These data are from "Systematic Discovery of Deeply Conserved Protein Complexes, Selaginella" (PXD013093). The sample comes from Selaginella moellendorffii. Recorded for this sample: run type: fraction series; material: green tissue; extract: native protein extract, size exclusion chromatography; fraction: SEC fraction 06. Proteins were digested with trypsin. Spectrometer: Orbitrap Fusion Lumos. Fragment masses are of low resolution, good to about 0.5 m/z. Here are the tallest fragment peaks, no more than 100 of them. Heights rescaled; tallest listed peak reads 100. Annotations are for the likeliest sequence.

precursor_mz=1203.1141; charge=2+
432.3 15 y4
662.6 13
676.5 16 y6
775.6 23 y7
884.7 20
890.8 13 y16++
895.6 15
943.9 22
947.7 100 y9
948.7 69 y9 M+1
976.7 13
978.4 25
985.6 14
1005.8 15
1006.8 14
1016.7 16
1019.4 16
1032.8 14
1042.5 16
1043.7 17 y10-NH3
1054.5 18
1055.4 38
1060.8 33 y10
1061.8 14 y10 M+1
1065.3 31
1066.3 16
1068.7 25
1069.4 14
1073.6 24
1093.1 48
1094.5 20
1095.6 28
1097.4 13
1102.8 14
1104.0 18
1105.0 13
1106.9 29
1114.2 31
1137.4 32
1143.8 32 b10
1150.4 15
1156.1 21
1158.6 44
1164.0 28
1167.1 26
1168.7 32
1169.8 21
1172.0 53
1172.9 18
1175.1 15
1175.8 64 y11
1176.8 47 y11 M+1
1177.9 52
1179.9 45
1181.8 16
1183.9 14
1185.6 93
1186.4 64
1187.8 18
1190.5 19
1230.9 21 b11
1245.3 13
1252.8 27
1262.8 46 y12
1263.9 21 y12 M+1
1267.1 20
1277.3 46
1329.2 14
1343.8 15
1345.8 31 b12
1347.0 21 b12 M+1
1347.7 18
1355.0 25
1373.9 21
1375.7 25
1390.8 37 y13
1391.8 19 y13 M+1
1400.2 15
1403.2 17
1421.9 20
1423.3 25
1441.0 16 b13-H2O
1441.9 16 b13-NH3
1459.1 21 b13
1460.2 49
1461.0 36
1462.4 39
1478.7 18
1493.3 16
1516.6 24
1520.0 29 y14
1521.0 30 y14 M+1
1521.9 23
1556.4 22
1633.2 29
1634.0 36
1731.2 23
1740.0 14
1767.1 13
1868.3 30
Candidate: ALILQSFLEQSDIGDVEDGLSR [confident]
Formula: C104H169N27O38
Share of listed intensity explained: 28%
Backbone bonds with an ion: 10 of 21
Measured neutral mass: 2404.214 Da
Residues whose order the peaks leave open: A1-S6, F7-L8, G14-D15, E17-D18, G19-R22